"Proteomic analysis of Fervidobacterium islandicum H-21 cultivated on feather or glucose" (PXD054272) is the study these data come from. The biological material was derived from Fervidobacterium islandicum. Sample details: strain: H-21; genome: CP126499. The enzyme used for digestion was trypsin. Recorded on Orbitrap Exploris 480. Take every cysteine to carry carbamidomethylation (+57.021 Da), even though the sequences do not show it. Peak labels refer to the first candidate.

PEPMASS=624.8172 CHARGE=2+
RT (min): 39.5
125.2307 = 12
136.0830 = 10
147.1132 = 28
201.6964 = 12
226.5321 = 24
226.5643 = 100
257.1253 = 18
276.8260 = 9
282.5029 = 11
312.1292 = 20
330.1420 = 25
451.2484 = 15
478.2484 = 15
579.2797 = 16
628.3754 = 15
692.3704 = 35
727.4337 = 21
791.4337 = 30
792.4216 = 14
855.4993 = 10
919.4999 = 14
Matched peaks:
147.1132 y1 +K
579.2797 y5
692.3704 y6 +L
791.4337 y7 +V
919.4999 y8 +Q
330.1420 b5
727.4337 y7-CH4SO
855.4993 y8-CH4SO
451.2484 y8-H2O++
312.1292 b5-H2O
257.1253 GAQ internal
Assignment: GGSGAQVLM(ox)DAVK, probability 90%
PTMs: oxidation on M9
Elemental formula: C51H89N15O19S
Intensity explained: 51%
Bonds covered: 5 of 12
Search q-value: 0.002
Taxon: Fervidobacterium islandicum
Cleavage: one end was not made by the enzyme
Order not shown by the fragments: G1-A5, M9-V12